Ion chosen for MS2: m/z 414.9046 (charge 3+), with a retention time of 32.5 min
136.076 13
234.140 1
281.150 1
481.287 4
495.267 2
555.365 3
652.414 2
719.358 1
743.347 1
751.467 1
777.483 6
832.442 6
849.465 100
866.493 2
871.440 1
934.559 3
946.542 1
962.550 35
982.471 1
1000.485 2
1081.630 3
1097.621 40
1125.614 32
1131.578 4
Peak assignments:
281.150 → y2
849.465 → b7
962.550 → b8
1125.614 → b9
832.442 → b7-NH3
934.559 → a8
1097.621 → a9
136.076 → imm. Y
Best match: LPRRPNDIYV
Probability correct: 90%
Modifications: none
Error: +3.1 ppm
Explained intensity: 87%
Bonds covered: 3 of 9
Residues the ladder does not order: L1-D7

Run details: The biological source of the sample is Homo sapiens. Sample details: strain: C1R.B*07:02; material: B-lymphoblastoid cells; genotype: transfected with HLA-B*07:02; treatment: uninfected; extract: HLA class I peptides immunopurified with W6/32 antibody; fraction: pool 6. The experiment did not involve protease digestion of the sample. MS/MS acquired on Q Exactive.